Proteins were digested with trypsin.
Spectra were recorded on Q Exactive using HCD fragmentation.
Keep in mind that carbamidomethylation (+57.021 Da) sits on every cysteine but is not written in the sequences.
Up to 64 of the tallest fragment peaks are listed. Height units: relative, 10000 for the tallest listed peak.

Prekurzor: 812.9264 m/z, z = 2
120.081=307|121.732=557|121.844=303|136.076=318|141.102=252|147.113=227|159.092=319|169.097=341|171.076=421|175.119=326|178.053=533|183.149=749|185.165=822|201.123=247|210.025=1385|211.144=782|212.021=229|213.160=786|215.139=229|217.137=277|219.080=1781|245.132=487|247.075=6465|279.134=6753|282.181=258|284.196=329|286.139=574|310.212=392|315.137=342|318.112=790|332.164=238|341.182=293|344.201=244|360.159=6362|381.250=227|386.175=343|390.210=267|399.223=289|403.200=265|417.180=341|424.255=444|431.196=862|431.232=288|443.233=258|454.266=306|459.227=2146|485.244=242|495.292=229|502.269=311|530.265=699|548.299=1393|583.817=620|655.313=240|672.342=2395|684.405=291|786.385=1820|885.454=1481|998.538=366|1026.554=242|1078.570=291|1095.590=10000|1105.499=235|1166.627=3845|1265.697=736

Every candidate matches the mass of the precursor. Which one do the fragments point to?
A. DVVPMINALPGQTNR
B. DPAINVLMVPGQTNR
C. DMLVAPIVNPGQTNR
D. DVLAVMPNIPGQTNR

Candidate C: DMLVAPIVNPGQTNR.

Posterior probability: 0.99
Fragment annotation: 141.102 (internal AP-CO), 169.097 (internal AP), 175.119 (y1), 183.149 (internal PI-CO), 185.165 (internal LV-CO), 211.144 (internal PI), 213.160 (internal LV), 217.137 (internal ML-CO), 219.080 (a2), 245.132 (internal ML), 247.075 (b2), 282.181 (internal API), 284.196 (internal LVA), 310.212 (internal PIV), 332.164 (a3), 344.201 (internal MLV), 360.159 (b3), 381.250 (internal LVAP), 390.210 (y3), 424.255 (internal PIVN), 431.232 (a4), 443.233 (y8++), 459.227 (b4), 502.269 (a5), 530.265 (b5), 548.299 (y10++), 583.817 (y11++), 655.313 (y6-NH3), 672.342 (y6), 786.385 (y7), 885.454 (y8), 998.538 (y9), 1078.570 (y10-NH3), 1095.590 (y10), 1166.627 (y11), 1265.697 (y12)